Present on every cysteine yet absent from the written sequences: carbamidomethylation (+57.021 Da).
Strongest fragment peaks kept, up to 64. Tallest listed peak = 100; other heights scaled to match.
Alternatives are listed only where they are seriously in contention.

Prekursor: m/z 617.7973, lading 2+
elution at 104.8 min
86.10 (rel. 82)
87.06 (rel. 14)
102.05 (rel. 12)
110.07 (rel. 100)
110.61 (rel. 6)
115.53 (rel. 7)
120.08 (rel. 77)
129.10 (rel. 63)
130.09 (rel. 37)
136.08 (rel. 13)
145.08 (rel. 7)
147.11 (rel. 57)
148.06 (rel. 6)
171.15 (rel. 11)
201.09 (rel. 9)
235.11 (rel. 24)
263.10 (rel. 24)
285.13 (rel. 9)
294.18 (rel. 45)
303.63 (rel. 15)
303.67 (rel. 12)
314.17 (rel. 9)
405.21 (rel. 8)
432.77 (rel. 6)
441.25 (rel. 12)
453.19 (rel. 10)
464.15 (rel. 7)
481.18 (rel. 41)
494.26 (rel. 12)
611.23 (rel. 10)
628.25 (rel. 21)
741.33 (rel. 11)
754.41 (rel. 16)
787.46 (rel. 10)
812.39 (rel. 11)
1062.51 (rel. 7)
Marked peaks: 86.10 -> imm(L/I), 102.05 -> imm(E), 110.07 -> imm(H), 120.08 -> imm(F), 129.10 -> y1-H2O, 130.09 -> y1-NH3, 147.11 -> y1, 201.09 -> int. AE, 285.13 -> int. HF, 294.18 -> y2, 314.17 -> int. IAE, 405.21 -> y3-H2O, 453.19 -> a4, 464.15 -> b4-NH3, 481.18 -> b4, 494.26 -> y4, 611.23 -> b5-NH3, 628.25 -> b5, 741.33 -> b6, 754.41 -> y6
Candidate: M(ox)VN(-nh3)HFIAEFK 70%

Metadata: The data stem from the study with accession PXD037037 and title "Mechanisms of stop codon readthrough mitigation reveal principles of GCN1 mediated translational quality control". The study's record names Caenorhabditis elegans and Homo sapiens. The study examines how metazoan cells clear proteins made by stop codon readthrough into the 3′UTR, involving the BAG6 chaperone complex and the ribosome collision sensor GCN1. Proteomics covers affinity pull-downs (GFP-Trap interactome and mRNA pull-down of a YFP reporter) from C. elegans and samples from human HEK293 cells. Digested with trypsin. How were the spectra acquired? On Q Exactive HF, using HCD.